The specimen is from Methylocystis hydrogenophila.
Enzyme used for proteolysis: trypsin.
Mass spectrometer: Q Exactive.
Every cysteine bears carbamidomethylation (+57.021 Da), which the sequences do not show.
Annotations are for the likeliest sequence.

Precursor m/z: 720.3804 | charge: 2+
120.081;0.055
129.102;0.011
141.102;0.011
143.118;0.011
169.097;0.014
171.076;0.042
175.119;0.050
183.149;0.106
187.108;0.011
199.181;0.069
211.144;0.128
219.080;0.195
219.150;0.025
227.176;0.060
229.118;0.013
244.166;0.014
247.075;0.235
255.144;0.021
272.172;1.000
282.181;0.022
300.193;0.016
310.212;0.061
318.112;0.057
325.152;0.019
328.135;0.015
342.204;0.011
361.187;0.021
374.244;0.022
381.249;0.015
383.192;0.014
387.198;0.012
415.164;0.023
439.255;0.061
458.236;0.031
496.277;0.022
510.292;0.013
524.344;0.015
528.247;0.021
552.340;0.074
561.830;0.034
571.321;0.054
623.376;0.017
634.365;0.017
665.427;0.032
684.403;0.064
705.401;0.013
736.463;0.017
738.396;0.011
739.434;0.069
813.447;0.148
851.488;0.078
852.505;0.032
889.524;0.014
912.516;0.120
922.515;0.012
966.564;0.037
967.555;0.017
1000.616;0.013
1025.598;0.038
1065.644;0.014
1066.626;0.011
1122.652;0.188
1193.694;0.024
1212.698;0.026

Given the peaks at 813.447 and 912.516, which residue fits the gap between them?
That is a gap of 99.069, so it matches valine (V) (residue mass 99.068).

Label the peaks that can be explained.
y1 +R 175.12
y2 +P 272.17
y3 +D 387.20
y4 +A 458.24
y5 +I 571.32
y6 +L 684.40
y7 +E 813.45
y8 +V 912.52
y9 +L 1025.60
y10 +P 1122.65
y10++ 561.83
y11 +A 1193.69
b2 +DM 247.08
b3 +A 318.11
b4 +P 415.16
b5 +L 528.25
y2-NH3 255.14
a2 219.08
int AP-CO 141.10
int AP 169.10
int PL-CO 183.15
int LI-CO 199.18
int PL 211.14
int LI 227.18
int VE 229.12
int APL 282.18
int PLV 310.21
int LVE 342.20
int APLV 381.25
int PLVE 439.26
int PLVEL 552.34
int PLVELI 665.43

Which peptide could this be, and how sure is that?
1. DMAPLVELIADPR (confident)

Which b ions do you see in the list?
b2, b3, b4 and b5.

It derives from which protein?
DNA gyrase subunit A (gyrA_1, A0A9W6LSG0, Methylocystis echinoides), residues 423 to 435 (not unique: other genes encoding it, 1).

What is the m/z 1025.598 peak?
That's y9 at m/z 1025.598, in other words the last 9 residues (LVELIADPR), charge 1+.